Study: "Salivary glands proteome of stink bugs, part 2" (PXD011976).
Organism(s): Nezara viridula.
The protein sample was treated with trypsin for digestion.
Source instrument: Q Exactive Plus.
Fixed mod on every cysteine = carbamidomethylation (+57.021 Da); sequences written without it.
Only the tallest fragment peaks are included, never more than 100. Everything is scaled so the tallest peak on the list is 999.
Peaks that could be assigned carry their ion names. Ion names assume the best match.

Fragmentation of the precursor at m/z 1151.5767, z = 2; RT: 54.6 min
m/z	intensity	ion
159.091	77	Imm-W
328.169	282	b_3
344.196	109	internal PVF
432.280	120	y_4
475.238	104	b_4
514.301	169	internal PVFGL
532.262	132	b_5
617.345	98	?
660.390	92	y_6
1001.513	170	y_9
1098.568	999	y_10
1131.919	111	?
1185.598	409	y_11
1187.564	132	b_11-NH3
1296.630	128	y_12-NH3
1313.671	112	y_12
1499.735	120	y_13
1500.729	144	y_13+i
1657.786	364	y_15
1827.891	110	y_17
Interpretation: MPVFGLGTWQSPPEDIDTALK
Estimated confidence: 99%
Mods: none | Molecular formula: C105H160N24O32S | Calculated mass: 2301.1351 Da | Error: +1.6 ppm | Share of listed intensity explained: 95% | Cleavages seen: 11 of 20 | Protein: NADP-dependent oxidoreductase domain-containing protein (NEZAVI_LOCUS1990, A0A9P0GYI0) | Precursor neutral mass: 2301.139 Da